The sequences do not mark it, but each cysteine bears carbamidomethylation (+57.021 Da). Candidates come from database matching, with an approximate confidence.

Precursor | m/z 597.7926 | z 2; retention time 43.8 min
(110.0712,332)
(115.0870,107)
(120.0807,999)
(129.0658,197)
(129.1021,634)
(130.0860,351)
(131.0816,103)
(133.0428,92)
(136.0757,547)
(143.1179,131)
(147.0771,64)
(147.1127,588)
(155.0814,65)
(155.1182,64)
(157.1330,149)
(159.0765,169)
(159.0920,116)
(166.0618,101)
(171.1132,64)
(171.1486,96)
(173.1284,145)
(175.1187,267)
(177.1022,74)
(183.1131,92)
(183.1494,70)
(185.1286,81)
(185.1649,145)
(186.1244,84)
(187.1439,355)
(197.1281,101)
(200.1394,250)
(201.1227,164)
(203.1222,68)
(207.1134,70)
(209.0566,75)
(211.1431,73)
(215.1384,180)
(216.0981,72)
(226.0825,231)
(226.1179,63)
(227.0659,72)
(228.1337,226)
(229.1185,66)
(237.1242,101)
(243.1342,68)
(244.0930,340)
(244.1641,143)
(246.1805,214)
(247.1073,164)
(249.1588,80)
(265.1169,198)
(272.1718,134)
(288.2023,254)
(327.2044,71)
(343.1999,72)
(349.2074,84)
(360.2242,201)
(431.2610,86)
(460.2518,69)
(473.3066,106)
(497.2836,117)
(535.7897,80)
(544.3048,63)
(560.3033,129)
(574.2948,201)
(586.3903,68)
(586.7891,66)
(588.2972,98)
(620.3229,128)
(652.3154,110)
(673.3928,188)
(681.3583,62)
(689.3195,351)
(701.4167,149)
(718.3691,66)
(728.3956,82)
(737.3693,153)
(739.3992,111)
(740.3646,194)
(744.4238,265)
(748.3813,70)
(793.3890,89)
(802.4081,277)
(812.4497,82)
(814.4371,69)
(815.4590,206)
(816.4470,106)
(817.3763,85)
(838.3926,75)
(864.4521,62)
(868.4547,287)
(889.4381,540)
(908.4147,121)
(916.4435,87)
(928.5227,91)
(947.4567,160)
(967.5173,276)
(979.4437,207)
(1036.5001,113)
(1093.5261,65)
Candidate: TGFSLDNGDLR
Est. probability: 99%
Elemental formula: C50H79N15O19 | Error: +2.5 ppm | Explained intensity: 21% | Species: Mus musculus | Precursor neutral mass: 1193.571 Da | Residues whose order the peaks leave open: G8-D9
Annotated peaks: 120.0807 [immonium F], 131.0816 [a(2)], 159.0765 [b(2)], 175.1187 [y(1)], 288.2023 [y(2)], 460.2518 [y(4)], 574.2948 [y(5)], 689.3195 [y(6)], 802.4081 [y(7)], 889.4381 [y(8)], 1036.5001 [y(9)], 1093.5261 [y(10)]

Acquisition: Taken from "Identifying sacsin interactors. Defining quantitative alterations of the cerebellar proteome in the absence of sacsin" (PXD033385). The study covers Homo sapiens and Mus musculus. Sample details: strain: C57BL/6; material: cerebellum; genotype: wild type; extract: whole tissue lysate (8 M urea); method: Orbitrap Exploris 480. Protease for the digest: trypsin. Fragmentation was carried out by HCD.